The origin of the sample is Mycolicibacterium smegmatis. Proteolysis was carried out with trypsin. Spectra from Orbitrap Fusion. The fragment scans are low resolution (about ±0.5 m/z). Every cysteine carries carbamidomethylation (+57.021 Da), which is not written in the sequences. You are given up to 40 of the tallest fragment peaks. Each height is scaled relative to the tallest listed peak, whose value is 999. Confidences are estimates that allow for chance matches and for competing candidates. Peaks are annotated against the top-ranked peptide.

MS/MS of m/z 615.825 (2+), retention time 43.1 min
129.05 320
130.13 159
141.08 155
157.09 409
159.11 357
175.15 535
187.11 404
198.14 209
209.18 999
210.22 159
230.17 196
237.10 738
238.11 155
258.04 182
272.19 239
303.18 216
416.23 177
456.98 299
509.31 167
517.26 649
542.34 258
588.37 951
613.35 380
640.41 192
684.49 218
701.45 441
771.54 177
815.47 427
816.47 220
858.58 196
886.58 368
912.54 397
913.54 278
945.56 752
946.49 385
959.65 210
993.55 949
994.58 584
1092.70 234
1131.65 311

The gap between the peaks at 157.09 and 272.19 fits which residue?
Taking the difference yields 115.10, in agreement with aspartate (D), residue mass 115.03.

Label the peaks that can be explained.
- 175.15: y1 +R
- 303.18: y3 +AG
- 517.26: y5 +TL
- 588.37: y6 +A
- 701.45: y7 +L
- 815.47: y8 +N
- 959.65: y10 +GS
- 1131.65: y12 +GD
- 157.09: b2 +VG
- 272.19: b3 +D
- 684.49: y7-17
- 129.05: a2
- 416.23: b5 or y4
- 816.47: y8 isotope

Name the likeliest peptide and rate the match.
1) VGDGSNLATLAGR: 99%

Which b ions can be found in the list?
b2 and b3.

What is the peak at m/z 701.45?
m/z 701.45 is identified as y7, representing the last 7 residues (LATLAGR), charge 1+.